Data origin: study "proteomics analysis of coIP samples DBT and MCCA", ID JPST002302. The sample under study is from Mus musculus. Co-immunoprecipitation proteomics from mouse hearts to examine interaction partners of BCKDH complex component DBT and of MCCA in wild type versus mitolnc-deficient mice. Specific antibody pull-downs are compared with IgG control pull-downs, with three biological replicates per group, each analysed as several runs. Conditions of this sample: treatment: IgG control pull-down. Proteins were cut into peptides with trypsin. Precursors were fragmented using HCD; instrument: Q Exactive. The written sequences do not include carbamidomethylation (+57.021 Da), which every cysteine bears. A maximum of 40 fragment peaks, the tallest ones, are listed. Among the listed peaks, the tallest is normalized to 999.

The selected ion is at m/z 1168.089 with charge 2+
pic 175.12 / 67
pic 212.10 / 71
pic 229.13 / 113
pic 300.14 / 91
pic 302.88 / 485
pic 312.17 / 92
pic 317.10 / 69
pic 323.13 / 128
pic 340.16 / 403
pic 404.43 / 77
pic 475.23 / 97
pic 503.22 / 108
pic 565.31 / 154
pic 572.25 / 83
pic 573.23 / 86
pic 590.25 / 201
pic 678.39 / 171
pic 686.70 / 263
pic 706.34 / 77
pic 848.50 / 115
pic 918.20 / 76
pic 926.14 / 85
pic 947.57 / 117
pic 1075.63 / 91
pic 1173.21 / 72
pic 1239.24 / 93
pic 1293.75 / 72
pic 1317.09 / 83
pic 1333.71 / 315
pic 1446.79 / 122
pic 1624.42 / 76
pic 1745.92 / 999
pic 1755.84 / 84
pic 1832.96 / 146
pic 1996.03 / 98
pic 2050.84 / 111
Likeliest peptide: [Delta:H(2)C(2)]-QGQYSPMAIEEQVAVIYAGVR, 0.85
Calculated mass: 2334.1678 Da
Bonds covered: 12 of 20
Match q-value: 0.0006
Source protein: ATP synthase F(1) complex subunit alpha, mitochondrial (Atp5f1a, Q03265)
Protein positions: 473-493
Organism: Mus musculus
Neutral mass: 2334.163 Da
Residues whose order the peaks leave open: Q1-G2, P6-A8, A14-V15, Y17-V20
Annotated peaks:
y1	175.12
b2	212.10
internal PMA	300.14
a3	312.17
b3-NH3	323.13
b3	340.16
a4	475.23
b4	503.22
y5	565.31
b5-H2O	572.25
b5-NH3	573.23
b5	590.25
y6	678.39
y8	848.50
y9	947.57
y10	1075.63
y12	1333.71
y13	1446.79
y16	1745.92
y17	1832.96
y18	1996.03